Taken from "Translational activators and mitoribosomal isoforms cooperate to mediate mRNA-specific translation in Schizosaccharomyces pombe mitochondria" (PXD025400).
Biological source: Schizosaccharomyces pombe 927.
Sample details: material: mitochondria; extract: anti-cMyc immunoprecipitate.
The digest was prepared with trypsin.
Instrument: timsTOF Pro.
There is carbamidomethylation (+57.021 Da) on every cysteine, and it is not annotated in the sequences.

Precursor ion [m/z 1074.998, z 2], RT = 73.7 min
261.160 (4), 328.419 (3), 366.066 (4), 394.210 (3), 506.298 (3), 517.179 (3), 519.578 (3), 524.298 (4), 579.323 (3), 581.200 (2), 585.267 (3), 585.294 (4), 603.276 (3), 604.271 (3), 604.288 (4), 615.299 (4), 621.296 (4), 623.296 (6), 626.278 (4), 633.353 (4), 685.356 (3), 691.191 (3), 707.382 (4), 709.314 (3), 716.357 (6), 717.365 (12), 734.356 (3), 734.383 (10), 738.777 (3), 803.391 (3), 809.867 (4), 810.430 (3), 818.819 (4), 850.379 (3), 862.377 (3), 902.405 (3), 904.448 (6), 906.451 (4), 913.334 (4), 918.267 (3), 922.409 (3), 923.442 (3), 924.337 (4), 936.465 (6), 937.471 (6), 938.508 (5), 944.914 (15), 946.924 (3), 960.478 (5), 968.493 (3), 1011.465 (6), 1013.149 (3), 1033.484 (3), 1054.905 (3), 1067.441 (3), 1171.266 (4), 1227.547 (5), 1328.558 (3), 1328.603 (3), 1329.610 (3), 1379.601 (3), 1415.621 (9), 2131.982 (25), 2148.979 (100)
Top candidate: FISADSLSTCMTDSQLSASK 90%
PTMs: only the fixed ones
Molecular formula: C88H145N23O35S2
Theoretical neutral mass: 2147.9715 Da
Share of listed intensity explained: 49%
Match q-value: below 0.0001
Peak assignments:
m/z 633.353: y6
m/z 936.465: y9
m/z 1227.547: y11
m/z 1328.603: y12
m/z 1415.621: y13
m/z 944.914: y18++
m/z 261.160: b2
m/z 621.296: b6
m/z 734.383: b7
m/z 603.276: b6-H2O
m/z 716.357: b7-H2O
m/z 803.391: b8-H2O
m/z 904.448: b9-H2O
m/z 2148.979: precursor
m/z 937.471: y9 iso1
m/z 1329.610: y12 iso1